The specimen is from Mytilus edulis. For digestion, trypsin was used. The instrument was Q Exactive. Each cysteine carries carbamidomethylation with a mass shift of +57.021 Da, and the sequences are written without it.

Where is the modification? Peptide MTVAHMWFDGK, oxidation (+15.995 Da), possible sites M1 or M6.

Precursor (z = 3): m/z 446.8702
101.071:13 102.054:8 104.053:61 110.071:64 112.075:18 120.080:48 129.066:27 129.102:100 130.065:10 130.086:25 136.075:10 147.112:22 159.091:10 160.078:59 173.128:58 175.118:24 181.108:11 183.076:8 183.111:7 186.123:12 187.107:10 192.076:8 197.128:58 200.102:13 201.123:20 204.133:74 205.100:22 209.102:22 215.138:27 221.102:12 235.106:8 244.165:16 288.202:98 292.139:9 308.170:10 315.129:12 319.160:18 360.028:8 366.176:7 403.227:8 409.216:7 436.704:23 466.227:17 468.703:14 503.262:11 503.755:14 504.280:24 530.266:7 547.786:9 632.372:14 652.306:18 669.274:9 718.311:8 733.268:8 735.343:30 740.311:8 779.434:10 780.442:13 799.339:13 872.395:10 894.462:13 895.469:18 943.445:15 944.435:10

The evidence from y7++ at 468.703 and y6 at 799.339 fits M6 and not M1. Localized to M6: MTVAHM(ox)WFDGK.

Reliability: 99%
Peak identities:
  129.102 y1-H2O
  204.133 y2
  110.071 Imm-H
  104.053 Imm-M
  120.080 Imm-F
  735.343 y6-CH4SO
  130.086 y1-NH3
  436.704 y7-CH4SO++
  205.100 a2
  147.112 y1
  652.306 y5
  319.160 y3
  466.227 y4
  468.703 y7++
  799.339 y6
  186.123 y2-H2O
  308.170 internal VAH
  187.107 y2-NH3
  872.395 y7-CH4SO
  159.091 Imm-W
  409.216 internal TVAH
Likely interfering peptide: EIAQDFKTDLR (3+, m/z 445.90): y1 175.118, y2 288.202, y3 403.227, y5 632.372, y6 779.434, y7 894.462